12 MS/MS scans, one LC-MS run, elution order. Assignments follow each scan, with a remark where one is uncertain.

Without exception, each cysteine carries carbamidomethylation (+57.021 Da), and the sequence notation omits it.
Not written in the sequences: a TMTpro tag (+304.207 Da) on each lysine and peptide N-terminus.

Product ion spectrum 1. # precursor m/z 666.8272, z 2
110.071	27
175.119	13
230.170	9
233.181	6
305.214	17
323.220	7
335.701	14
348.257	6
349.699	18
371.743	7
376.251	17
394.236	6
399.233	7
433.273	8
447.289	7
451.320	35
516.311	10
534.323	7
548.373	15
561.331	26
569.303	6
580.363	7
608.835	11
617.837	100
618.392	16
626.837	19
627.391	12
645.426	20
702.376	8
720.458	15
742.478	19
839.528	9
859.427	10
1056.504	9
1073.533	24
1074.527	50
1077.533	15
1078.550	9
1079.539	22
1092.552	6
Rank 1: AAGES[Phospho]LSGTR
Reliability: low, 55%
Alternative assignments: AAGESLS[Phospho]GTR - very low, 15%; AAGESLSGT[Phospho]R - very low, 5%
Labelled peaks under the best match:
mz,ion
175.119,y1
305.214,cleaved tag
348.257,a1
376.251,b1
447.289,b2
617.837,parent-H3PO4++
702.376,b5-H3PO4
859.427,y9-H3PO4

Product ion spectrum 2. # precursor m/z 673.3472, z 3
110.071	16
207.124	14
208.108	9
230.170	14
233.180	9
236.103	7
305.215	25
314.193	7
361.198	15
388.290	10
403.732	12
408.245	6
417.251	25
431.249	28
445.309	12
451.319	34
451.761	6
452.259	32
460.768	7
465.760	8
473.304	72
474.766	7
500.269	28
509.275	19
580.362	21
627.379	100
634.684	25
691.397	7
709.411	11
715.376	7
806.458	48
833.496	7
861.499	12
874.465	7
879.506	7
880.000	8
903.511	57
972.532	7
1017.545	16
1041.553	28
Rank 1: PAPGPHSS[Phospho]PPEEK
Reliability: fairly high, 90%
Alternative assignments: PAPGPHS[Phospho]SPPEEK - very low, 5%
Monoisotopic mass: 2017.0167 Da | Error: +1.5 ppm | Intensity explained: 67% | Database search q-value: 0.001
Labelled peaks under the best match:
mz,ion
110.071,immonium H
305.215,cleaved tag
403.732,y4++
431.249,b6++
445.309,a2
451.319,y1
452.259,y5++
465.760,b7-H2O++
473.304,b2
474.766,b7++
509.275,b8-H3PO4++
580.362,y2
627.379,b4
691.397,y3-H2O
709.411,y3
806.458,y4
903.511,y5
972.532,y6-H3PO4
1017.545,b8-H3PO4

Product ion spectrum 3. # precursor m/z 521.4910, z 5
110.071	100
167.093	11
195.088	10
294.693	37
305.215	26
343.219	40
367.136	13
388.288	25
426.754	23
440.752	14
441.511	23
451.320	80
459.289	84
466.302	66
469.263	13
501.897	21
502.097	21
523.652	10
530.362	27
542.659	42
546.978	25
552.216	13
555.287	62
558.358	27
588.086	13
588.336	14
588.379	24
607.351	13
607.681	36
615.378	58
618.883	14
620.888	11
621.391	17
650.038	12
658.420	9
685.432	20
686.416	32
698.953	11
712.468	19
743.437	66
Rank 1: PGVGAGHGGDPKLS[Phospho]PHK
Reliability: high, 99%
Alternative assignments: none in contention
Monoisotopic mass: 2602.4203 Da | Error: -0.6 ppm | Intensity explained: 70% | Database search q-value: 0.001
Labelled peaks:
mz,ion
110.071,immonium H
167.093,GH-CO internal
195.088,GH internal
294.693,y2++
305.215,cleaved tag
343.219,y3++
367.136,HGGD internal
440.752,b7++
451.320,y1
459.289,b2
469.263,b8++
501.897,parent-H3PO4^5
502.097,parent-H3PO4^5 M+1
530.362,a3
546.978,b12+++
555.287,b10++
558.358,b3
588.379,y2
615.378,b4
658.420,a5
685.432,y3
686.416,b5
698.953,y7-H3PO4++
743.437,b6

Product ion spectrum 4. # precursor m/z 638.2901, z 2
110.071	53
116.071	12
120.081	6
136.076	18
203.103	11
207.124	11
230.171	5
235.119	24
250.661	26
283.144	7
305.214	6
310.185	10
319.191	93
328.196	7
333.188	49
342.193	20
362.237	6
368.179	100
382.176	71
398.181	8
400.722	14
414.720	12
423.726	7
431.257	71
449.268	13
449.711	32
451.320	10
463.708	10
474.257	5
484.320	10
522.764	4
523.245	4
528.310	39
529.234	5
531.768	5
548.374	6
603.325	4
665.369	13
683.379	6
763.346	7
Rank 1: GS[Phospho]PHYFSP
Reliability: high, 99%
Alternative assignments: none in contention
Monoisotopic mass: 1274.5657 Da | Error: -0.1 ppm | Intensity explained: 53% | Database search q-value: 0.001
Labelled peaks:
mz,ion
110.071,immonium H
116.071,y1
120.081,immonium F
136.076,immonium Y
203.103,y2
207.124,PH-CO internal
235.119,PH internal
305.214,cleaved tag
333.188,b4-H3PO4++
362.237,b1
382.176,b4++
398.181,PHY internal
414.720,b5-H3PO4++
431.257,b2-H3PO4
463.708,b5++
528.310,b3-H3PO4
529.234,b2
531.768,b7-H3PO4++
665.369,b4-H3PO4
763.346,b4

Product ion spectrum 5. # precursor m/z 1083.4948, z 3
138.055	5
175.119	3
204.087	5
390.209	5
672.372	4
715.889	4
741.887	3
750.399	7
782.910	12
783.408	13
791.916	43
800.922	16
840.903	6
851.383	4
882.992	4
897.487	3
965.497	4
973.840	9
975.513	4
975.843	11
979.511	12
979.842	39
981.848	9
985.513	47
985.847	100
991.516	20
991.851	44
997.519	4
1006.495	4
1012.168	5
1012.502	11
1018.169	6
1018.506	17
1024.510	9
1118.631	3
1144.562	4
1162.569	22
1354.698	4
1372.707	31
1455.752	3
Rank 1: LREQGTES[Phospho]RSS[Phospho]T[Phospho]PLPTISSSAENTR
Reliability: low, 45%
Alternative assignments: LREQGT[Phospho]ESRSS[Phospho]T[Phospho]PLPTISSSAENTR - very low, 15%; LREQGTES[Phospho]RS[Phospho]ST[Phospho]PLPTISSSAENTR - very low, 5%; LREQGTESRS[Phospho]S[Phospho]T[Phospho]PLPTISSSAENTR - very low, 5%
Labelled peaks under the best match:
mz,ion
175.119,y1
390.209,y3
672.372,b9-H3PO4++
715.889,b10-H3PO4++
851.383,y8
1144.562,y11-H2O
1162.569,y11
1354.698,y13-H2O
1372.707,y13
1455.752,y14-H3PO4

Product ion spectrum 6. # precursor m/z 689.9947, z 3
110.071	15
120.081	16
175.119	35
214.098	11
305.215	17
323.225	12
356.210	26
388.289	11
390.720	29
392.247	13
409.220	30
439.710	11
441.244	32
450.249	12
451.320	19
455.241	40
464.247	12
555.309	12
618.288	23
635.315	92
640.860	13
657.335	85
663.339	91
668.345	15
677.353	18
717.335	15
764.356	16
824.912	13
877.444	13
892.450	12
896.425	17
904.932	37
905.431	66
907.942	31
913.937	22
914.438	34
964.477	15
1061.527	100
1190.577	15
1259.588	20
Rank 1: SYRS[Phospho]EPSLEPESFR
Reliability: high, 99%
Alternative assignments: none in contention
Monoisotopic mass: 2066.9635 Da | Error: -0.6 ppm | Intensity explained: 58% | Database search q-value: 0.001
Labelled peaks:
mz,ion
120.081,immonium F
175.119,y1
305.215,cleaved tag
356.210,b3++
390.720,b4-H3PO4++
392.247,b1
409.220,y3
439.710,b4++
455.241,b5-H3PO4++
555.309,b2
618.288,y5-NH3
635.315,y5
657.335,parent-H3PO4+++
668.345,b9-H3PO4++
717.335,b9++
764.356,y6
824.912,b12-H3PO4++
877.444,y7
964.477,y8
1061.527,y9
1190.577,y10
1259.588,y11-H3PO4

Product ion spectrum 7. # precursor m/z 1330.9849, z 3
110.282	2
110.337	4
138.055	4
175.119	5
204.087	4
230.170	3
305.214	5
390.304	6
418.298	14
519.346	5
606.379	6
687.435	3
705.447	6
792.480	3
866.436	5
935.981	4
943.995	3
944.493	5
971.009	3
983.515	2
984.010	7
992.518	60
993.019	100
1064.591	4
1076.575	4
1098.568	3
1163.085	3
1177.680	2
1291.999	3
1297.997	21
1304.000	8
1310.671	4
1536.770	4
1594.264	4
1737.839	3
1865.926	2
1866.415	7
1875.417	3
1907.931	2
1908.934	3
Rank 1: ITSVSTGNLCTEEQT[Phospho]PPPRPEAYPIPTQTYTR with an M+2 precursor
Reliability: low, 45%
Alternative assignments: ITSVSTGNLCTEEQ[Deamidated]T[Phospho]PPPRPEAYPIPTQTYTR with an M+1 precursor - low, 40%; ITSVSTGNLCT[Phospho]EEQTPPPRPEAYPIPTQTYTR with an M+2 precursor - very low, 5%
Labelled peaks under the best match:
mz,ion
175.119,y1
305.214,cleaved tag
390.304,a1
418.298,b1
519.346,b2
606.379,b3
687.435,b4-H2O
705.447,b4
792.480,b5
866.436,y7
943.995,y16++
944.493,y16++ M+1
983.515,y17-H2O++
984.010,y17-NH3++
992.518,y17++
993.019,y17++ M+1
1064.591,b8
1076.575,y9
1177.680,b9
1310.671,y11
1536.770,y13
1907.931,b31++

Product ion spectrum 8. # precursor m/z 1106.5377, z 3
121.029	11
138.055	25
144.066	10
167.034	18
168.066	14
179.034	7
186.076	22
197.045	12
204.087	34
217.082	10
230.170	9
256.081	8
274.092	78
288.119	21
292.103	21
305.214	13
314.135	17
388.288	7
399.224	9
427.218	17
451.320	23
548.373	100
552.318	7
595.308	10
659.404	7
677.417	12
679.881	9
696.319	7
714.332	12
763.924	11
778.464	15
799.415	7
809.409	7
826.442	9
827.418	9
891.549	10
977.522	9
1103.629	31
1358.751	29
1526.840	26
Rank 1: ACWSLGNAYTALGN[Deamidated]HDQAM[Oxidation]HFAEK
Reliability: very low, 25%
Alternative assignments: ACWSLGN[Deamidated]AYTALGNHDQAM[Oxidation]HFAEK - very low, 20%; LHVCEDCGFTSSRPDTYAQHRALHR - very low, 15%; ACWSLGNAYTALGNHDQAM[Oxidation]HFAEK with an M+1 precursor - very low, 5%
Labelled peaks under the best match:
mz,ion
305.214,cleaved tag
451.320,y1
809.409,b4

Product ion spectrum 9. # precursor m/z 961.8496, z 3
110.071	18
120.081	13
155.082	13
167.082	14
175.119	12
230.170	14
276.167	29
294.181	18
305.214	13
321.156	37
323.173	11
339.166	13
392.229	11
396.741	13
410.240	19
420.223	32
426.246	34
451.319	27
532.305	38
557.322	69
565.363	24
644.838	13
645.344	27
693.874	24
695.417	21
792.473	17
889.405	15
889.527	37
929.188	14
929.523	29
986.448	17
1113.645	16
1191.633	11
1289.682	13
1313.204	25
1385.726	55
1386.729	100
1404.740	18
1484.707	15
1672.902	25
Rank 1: EIPRPFS[Phospho]PPVTSNTSPPPAAPLAR
Reliability: fairly high, 90%
Alternative assignments: none in contention
Monoisotopic mass: 2882.5016 Da | Error: +8.8 ppm | Intensity explained: 31% | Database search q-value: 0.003
Labelled peaks:
mz,ion
120.081,immonium F
175.119,y1
294.181,PPV internal
305.214,cleaved tag
396.741,y8++
557.322,b7-H3PO4++
695.417,y7
792.473,y8
889.527,y9
929.188,parent-H3PO4+++
929.523,parent-H3PO4+++ M+1
1113.645,b7-H3PO4
1672.902,y17

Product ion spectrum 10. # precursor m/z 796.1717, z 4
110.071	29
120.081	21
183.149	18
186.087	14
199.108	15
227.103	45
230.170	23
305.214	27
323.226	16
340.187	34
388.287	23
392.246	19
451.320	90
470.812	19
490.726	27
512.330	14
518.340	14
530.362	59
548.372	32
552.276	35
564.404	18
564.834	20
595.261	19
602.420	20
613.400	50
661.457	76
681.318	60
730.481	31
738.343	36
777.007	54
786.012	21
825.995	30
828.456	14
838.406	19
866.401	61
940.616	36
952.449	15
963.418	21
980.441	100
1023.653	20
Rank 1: SCEGQNPELLPKT[Phospho]PIS[Phospho]PLK with an M+1 precursor
Reliability: high, 99%
Alternative assignments: none in contention
Monoisotopic mass: 3179.6524 Da | Intensity explained: 67% | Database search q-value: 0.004
Labelled peaks:
mz,ion
186.087,GQ internal
199.108,PE-CO internal
227.103,PE internal
305.214,cleaved tag
340.187,PEL internal
392.246,b1
451.320,y1
470.812,y6-H3PO4++
530.362,PK internal
552.276,b2
564.404,y2
661.457,y3
681.318,b3
730.481,y4-H3PO4
738.343,b4
825.995,y9-H3PO4++
828.456,y4
838.406,a5
866.401,b5
940.616,y6-H3PO4
952.449,a6
963.418,b6-NH3
980.441,b6

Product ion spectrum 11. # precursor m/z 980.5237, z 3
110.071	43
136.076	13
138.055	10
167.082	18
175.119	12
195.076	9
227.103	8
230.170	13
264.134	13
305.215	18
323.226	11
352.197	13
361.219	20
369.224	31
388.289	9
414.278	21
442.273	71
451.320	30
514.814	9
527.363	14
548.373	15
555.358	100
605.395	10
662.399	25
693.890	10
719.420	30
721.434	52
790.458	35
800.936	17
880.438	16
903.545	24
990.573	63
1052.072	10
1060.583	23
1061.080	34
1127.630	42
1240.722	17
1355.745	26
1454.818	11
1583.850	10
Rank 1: HLPS[Phospho]PPLTQEVDLHSIAGPPVPPR with an M+1 precursor
Reliability: high, 99%
Alternative assignments: none in contention
Monoisotopic mass: 2937.5438 Da | Intensity explained: 82% | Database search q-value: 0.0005
Labelled peaks:
mz,ion
110.071,immonium H
175.119,y1
305.215,cleaved tag
352.197,y3-NH3
361.219,b4-H3PO4++
369.224,y3
414.278,a1
442.273,b1
514.814,b7-H3PO4++
527.363,a2
555.358,b2
662.399,y6
693.890,b10-H3PO4++
719.420,y7
721.434,b4-H3PO4
790.458,y8
800.936,b12-H3PO4++
903.545,y9
990.573,y10
1052.072,y20-NH3++
1060.583,y20++
1061.080,y20++ M+1
1127.630,y11
1240.722,y12
1355.745,y13
1454.818,y14
1583.850,y15

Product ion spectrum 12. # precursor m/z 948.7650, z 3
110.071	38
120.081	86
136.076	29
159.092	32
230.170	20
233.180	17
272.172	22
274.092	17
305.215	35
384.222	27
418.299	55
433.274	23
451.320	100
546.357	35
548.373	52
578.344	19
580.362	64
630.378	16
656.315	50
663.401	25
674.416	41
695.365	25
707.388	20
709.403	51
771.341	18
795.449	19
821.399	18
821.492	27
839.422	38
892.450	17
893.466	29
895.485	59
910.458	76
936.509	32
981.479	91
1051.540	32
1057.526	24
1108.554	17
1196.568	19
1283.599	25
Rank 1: QFDGSAFGANYSSQPLDES[Phospho]WPR with an M+1 precursor
Reliability: high, 98%
Alternative assignments: none in contention
Monoisotopic mass: 2842.2560 Da | Intensity explained: 42% | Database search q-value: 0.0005
Labelled peaks:
mz,ion
120.081,immonium F
136.076,immonium Y
159.092,immonium W
272.172,y2
305.215,cleaved tag
433.274,b1
656.315,y5-H3PO4
695.365,b3
771.341,y6-H3PO4
839.422,b5
892.450,b6-H2O
910.458,b6
981.479,y8-H3PO4
1057.526,b7
1196.568,y10-H3PO4
1283.599,y11-H3PO4

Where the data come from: The sample was taken from Homo sapiens. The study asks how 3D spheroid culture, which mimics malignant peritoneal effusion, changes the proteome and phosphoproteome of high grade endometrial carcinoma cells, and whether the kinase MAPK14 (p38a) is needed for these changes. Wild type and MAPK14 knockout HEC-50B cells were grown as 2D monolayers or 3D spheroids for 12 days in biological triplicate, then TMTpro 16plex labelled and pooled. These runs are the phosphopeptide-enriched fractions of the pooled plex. Sample details: strain: HEC-50B; material: cells; time: 12 days culture; extract: phosphopeptides (Fe-NTA enrichment); mixed conditions: wild type and MAPK14 knockout, 2D monolayer and 3D spheroid; fraction: 4. The protease used was trypsin. Measured on Orbitrap Exploris 480 (HCD).